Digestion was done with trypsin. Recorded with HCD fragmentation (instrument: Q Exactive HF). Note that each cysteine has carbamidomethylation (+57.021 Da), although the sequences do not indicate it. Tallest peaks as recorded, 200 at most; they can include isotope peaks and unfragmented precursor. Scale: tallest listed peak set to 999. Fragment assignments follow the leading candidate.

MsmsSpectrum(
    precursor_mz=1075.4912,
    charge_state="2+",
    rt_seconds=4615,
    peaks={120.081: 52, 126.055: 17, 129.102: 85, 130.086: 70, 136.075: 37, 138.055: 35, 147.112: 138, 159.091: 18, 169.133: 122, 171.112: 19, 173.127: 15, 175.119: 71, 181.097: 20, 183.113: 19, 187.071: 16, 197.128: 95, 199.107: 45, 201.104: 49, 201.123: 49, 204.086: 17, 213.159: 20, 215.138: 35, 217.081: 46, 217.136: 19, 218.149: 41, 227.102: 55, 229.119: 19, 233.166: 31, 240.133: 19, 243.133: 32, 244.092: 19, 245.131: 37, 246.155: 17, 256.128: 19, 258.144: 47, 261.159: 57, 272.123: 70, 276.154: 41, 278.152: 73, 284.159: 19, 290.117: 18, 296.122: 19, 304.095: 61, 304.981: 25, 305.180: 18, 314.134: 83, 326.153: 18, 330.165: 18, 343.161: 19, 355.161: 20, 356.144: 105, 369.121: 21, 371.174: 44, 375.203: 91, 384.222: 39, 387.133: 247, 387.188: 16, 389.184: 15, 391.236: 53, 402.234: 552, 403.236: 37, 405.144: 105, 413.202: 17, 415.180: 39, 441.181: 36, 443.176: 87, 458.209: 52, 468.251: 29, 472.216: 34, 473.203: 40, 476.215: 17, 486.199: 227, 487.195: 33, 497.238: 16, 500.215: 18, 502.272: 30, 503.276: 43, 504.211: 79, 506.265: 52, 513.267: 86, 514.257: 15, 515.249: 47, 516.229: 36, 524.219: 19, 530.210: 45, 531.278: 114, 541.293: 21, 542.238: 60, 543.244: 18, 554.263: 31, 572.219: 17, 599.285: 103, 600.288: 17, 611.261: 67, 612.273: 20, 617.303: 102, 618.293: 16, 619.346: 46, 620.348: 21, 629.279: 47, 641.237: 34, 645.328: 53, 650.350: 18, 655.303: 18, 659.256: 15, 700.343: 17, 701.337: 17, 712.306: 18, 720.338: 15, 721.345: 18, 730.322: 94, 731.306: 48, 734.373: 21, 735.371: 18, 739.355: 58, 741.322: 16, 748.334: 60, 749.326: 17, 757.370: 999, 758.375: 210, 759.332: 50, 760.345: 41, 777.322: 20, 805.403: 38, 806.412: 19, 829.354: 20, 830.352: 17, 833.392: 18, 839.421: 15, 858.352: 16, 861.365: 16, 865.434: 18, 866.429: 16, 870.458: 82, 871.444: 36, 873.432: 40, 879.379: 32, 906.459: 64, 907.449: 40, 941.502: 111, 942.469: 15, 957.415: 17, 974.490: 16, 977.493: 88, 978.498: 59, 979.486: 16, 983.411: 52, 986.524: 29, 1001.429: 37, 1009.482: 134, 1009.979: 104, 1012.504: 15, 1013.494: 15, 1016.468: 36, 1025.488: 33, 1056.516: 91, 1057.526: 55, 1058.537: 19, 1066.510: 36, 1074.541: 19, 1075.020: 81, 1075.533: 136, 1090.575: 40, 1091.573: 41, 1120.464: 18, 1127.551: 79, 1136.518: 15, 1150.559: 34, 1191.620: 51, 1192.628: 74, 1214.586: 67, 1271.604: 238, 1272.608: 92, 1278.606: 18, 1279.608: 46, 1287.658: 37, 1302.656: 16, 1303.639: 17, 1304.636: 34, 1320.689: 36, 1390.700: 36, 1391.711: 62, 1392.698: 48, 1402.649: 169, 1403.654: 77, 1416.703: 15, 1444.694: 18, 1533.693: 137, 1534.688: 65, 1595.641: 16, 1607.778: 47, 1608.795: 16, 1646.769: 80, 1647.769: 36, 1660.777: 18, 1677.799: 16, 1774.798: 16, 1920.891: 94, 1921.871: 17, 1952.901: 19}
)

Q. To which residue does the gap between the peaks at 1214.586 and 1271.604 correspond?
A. Peak-to-peak difference 57.018; matches glycine (G), residue mass 57.021.

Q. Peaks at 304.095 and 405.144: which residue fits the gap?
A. Difference 101.049, in line with threonine (T) (residue mass 101.048).

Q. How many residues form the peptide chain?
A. 21 residues in total.

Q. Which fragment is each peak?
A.
y1 +K: 147.112
y2 +A: 218.149
y3 +S: 305.180
y4 +P: 402.234
y5 +E: 531.278
y7 +PE: 757.370
y8 +L: 870.458
y9 +A: 941.502
y10 +D: 1056.516
y11 +A: 1127.551
y12 +S: 1214.586
y13 +G: 1271.604
y14 +M: 1402.649
y15 +M: 1533.693
y16 +L: 1646.769
y17^2+ +V: 873.432
b3 +N(deam)GM: 304.095
b4 +T: 405.144
b5 +V: 504.211
b6 +L: 617.303
b7 +M: 748.334
b8 +M: 879.379
y1-H2O: 129.102
y1-NH3: 130.086
y2-NH3: 201.123
y4-H2O: 384.222
y5-H2O: 513.267
y5-NH3: 514.257
y7-H2O: 739.355
b4-H2O: 387.133
b5-H2O: 486.199
b6-H2O: 599.285
b7-H2O: 730.322
b7-NH3: 731.306
b8-H2O: 861.365
a5: 476.215
a7: 720.338
internal-AD: 187.071
internal-PE-CO: 199.107
internal-VL: 213.159
internal-LM-CO: 217.136
internal-PE: 227.102
internal-LM: 245.131
internal-PSA: 256.128
internal-GMT: 290.117
internal-EPS-H2O: 296.122
internal-EPS: 314.134
internal-PEE: 356.144
internal-GMTV: 389.184
internal-EEPS: 443.176
internal-PEEPSA: 611.261
y4 iso1: 403.236
b6-H2O iso1: 600.288
y7 iso1: 758.375
y10 iso1: 1057.526
y10 iso2: 1058.537
y13 iso1: 1272.608
y14 iso1: 1403.654
y15 iso1: 1534.688
y16 iso1: 1647.769

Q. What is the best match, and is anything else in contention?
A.
* N(deam)GMTVLMMGSADALPEEPSAK	98%